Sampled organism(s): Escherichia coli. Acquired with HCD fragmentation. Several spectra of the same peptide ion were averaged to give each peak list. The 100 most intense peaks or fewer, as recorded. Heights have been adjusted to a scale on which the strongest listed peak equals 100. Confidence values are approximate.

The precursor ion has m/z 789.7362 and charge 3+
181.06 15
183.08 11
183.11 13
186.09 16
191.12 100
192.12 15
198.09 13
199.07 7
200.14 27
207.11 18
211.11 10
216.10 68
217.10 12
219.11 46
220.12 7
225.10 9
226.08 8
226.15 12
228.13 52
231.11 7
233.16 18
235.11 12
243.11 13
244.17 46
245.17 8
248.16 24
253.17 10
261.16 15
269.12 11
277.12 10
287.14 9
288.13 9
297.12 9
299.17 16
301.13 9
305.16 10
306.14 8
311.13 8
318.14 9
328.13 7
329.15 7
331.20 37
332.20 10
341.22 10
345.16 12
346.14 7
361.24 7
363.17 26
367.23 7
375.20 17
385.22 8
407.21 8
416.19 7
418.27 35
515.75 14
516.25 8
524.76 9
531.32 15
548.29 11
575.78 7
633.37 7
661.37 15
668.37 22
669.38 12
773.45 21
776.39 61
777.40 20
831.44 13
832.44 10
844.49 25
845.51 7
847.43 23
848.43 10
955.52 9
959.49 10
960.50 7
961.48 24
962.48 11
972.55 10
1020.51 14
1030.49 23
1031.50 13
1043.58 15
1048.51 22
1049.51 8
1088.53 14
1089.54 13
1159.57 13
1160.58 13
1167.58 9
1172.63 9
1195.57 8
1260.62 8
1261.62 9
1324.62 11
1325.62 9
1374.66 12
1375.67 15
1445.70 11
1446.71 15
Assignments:
y2: 248.16
b2-NH3: 253.17
internal QLG: 299.17
internal EAQ-H2O: 311.13
internal EAQ: 329.15
y3: 361.24
b3: 385.22
y4: 418.27
b9-H2O^2+: 515.75
b9-H2O^2+ iso1: 516.25
b9^2+: 524.76
b4: 548.29
a5: 633.37
b5: 661.37
y7: 773.45
b6: 776.39
b6 iso1: 777.40
y8: 844.49
b7: 847.43
b7 iso1: 848.43
y9-NH3: 955.52
b8: 961.48
b8 iso1: 962.48
y9: 972.55
a9: 1020.51
b9-H2O: 1030.49
b9-H2O iso1: 1031.50
y10: 1043.58
b9: 1048.51
b9 iso1: 1049.51
a10: 1167.58
y11: 1172.63
b10: 1195.57
b11: 1324.62
b11 iso1: 1325.62
Plausible peptides:
1. IRDYLDANSFEAQANQLGLTK - very high, 99%
PTMs: none | Elemental formula: C103H163N29O35 | Calculated monoisotopic mass: 2366.1866 Da | Explained intensity: 34% | Backbone bonds with an ion: 15 of 20 | Residues whose order the peaks leave open: I1-D3, N15-L17, T20-K21